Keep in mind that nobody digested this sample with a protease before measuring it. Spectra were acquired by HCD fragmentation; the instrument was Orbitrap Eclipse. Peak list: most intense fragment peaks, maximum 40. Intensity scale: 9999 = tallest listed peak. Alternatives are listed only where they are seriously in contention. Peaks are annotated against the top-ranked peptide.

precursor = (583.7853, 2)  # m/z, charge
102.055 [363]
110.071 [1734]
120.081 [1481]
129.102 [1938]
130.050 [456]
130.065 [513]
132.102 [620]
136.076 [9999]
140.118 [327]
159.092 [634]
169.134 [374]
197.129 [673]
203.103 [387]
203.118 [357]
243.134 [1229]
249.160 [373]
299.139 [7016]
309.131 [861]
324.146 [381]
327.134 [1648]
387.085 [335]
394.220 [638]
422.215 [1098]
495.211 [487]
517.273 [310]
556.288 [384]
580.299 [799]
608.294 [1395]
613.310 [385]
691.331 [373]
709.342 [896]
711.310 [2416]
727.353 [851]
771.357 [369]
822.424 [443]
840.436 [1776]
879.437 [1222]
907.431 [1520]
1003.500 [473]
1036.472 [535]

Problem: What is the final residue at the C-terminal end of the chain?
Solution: That is leucine or isoleucine (L/I).

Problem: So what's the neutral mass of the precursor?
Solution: 1165.556 Da, where the mass equals 2 times (m/z − 1.00728).

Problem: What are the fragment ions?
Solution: 110.071 immonium H; 132.102 y1; 136.076 immonium Y; 159.092 immonium W; 299.139 a2; 309.131 int NGH; 324.146 int HW; 327.134 b2; 422.215 int LNGH; 495.211 int NGHW; 556.288 y4; 613.310 y5; 709.342 y6-H2O; 727.353 y6; 822.424 y7-H2O; 840.436 y7; 1003.500 y8

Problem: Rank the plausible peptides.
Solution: {"YYLNGHWTI": "high"}

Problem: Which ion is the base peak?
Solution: m/z 136.076 represents immonium Y, namely the immonium ion of tyrosine.

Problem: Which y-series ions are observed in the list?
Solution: y1, y4, y5, y6, y7 and y8.

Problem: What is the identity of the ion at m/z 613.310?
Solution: m/z 613.310 is assigned as y5, that is, the last 5 residues (GHWTI), charge 1+.

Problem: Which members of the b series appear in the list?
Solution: b2.